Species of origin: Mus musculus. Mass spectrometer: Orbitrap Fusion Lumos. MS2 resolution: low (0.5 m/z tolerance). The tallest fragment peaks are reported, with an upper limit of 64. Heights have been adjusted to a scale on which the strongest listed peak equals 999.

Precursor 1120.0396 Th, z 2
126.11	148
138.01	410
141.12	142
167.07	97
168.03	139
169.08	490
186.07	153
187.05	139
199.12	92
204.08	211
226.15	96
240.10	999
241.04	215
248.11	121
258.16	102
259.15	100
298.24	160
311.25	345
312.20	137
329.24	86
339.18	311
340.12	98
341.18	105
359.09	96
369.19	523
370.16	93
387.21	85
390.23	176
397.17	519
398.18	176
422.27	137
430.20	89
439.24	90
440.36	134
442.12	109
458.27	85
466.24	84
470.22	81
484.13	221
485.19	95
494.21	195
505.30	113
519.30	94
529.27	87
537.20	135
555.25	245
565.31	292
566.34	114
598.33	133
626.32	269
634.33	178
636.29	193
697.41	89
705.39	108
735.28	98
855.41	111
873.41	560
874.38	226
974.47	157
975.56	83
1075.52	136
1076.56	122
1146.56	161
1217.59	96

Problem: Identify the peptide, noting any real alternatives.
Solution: (-nh3)-QADVPAAVTDAAATTPAAEDAATK 0.99

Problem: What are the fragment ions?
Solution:
248.11  y2
298.24  b3
369.19  a4
390.23  y4
397.17  b4
398.18  b4+i
466.24  a5
494.21  b5
505.30  y5
537.20  a6
565.31  b6
566.34  b6+i
634.33  y6
636.29  b7
705.39  y7
735.28  b8
855.41  y9-H2O
873.41  y9
874.38  y9+i
974.47  y10
975.56  y10+i
1075.52  y11
1146.56  y12 or b13-H2O
1217.59  y13

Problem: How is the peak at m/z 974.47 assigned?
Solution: The signal at m/z 974.47 corresponds to y10, namely the last 10 residues (TPAAEDAATK), charge 1+.

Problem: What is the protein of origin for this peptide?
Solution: Neuromodulin (Gap43, P06837), residues 158 to 181.

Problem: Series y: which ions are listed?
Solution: y2, y4, y5, y6, y7, y9, y10, y11 and y13.